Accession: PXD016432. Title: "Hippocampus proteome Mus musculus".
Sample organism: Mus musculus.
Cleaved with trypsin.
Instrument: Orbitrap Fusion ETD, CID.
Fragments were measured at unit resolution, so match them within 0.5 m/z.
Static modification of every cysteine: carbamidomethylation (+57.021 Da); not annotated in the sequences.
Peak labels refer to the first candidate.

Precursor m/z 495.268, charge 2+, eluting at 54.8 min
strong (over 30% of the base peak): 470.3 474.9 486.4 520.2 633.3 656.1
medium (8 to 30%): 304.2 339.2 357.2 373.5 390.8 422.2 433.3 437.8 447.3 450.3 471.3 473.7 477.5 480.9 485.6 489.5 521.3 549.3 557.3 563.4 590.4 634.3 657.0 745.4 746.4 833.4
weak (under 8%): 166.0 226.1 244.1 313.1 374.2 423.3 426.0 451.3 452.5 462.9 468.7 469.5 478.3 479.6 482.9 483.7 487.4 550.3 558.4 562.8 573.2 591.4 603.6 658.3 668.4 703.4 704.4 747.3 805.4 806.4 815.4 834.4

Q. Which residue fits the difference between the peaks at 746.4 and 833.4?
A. It works out to 87.0, which fits serine (S) (residue mass 87.0).

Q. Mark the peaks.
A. 304.2: y2 +ER; 433.3: y3 +E; 520.2: y4 +S; 633.3: y5 +L; 746.4: y6 +I; 833.4: y7 +S; 244.1: b2 +(+43.01)-LS; 357.2: b3 +I; 470.3: b4 +L; 557.3: b5 +S; 226.1: b2-H2O; 339.2: b3-H2O; 668.4: b6-H2O; 486.4: prec-H2O²⁺; 471.3: b4 isotope; 521.3: y4 isotope; 558.4: b5 isotope; 634.3: y5 isotope; 747.3: y6 isotope; 834.4: y7 isotope

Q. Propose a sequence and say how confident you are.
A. {"(+43.01)-LSILSEER": "85%"}

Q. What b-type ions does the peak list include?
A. b2, b3, b4 and b5.

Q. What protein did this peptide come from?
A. Spectrin alpha chain, non-erythrocytic 1 (Sptan1, P16546), residues 442 to 449.